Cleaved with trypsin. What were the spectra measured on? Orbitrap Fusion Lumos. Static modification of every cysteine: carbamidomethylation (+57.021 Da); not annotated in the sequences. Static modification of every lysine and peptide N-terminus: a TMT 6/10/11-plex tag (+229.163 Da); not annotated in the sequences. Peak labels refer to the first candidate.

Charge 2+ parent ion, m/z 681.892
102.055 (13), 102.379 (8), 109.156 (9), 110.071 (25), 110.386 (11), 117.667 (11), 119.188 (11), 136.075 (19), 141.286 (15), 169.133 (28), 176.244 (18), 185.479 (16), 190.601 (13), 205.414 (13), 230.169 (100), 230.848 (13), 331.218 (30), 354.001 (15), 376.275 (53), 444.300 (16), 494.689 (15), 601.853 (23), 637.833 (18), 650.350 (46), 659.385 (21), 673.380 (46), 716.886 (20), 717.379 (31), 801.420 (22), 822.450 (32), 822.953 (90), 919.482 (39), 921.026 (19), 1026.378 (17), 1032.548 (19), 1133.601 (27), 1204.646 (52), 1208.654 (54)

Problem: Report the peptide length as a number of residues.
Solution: The peptide is 7 residues long.

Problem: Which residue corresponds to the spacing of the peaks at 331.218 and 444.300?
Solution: The peaks are 113.082 apart, matching leucine or isoleucine (L/I) with residue mass 113.084.

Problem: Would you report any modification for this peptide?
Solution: Nope.

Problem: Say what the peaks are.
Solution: 102.055 imm. E | 230.169 tag ion | 331.218 b1 | 376.275 y1 | 444.300 b2 | 673.380 prec-NH3++ | 801.420 b5 | 919.482 y5

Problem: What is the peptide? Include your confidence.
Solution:
* TINENWK, 95%

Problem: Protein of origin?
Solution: Transcription factor A, mitochondrial (TFAM, A0ABI7ZCS7), residues 225 to 231.